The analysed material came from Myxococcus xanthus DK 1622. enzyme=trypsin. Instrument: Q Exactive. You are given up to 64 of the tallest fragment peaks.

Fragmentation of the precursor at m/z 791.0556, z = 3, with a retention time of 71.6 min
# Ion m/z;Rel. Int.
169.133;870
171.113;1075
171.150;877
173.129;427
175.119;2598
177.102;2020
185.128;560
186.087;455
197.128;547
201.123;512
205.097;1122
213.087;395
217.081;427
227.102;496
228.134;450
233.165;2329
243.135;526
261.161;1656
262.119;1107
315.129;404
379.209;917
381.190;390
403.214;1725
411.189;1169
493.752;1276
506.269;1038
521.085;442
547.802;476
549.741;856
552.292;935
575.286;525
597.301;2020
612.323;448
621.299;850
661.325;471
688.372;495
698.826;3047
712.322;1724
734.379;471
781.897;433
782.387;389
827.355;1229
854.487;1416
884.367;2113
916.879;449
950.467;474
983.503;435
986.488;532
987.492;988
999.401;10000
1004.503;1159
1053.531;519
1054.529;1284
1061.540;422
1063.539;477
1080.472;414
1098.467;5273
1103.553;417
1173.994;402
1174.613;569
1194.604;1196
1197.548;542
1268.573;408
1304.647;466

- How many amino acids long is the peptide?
  The peptide is 23 residues long.

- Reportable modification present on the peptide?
  Yes, namely deamidation on N15.

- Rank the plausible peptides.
  LFAENLSATGVAVVN(deam)GDDTYASR
Est. probability: 99%

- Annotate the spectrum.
  y9 = 999.401; y10 = 1098.467; y1 = 175.119; a2 = 233.165; y8 = 884.367; y5 = 597.301; y6 = 712.322; b2 = 261.161; y7 = 827.355; b10 = 1004.503; internal VA = 171.113; b10-NH3 = 987.492; y10++ = 549.741; b12 = 1174.613; y11 = 1197.548; b10-H2O = 986.488; b5 = 575.286; internal LS = 201.123; b6 = 688.372; internal NL = 228.134; internal LS-CO = 173.129; internal DT = 217.081; b11 = 1103.553; y10-H2O = 1080.472; y12 = 1268.573; internal AEN = 315.129

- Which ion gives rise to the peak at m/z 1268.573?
  Peak at m/z 1268.573, assigned y12: the last 12 residues (AVVNGDDTYASR), charge 1+.

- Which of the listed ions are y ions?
  y1, y5, y6, y7, y8, y9, y10, y11 and y12.

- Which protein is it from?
  UDP-N-acetylmuramoyl-L-alanyl-D-glutamate--2,6-diaminopimelate ligase (murE, Q1D0S5), residues 222 to 244.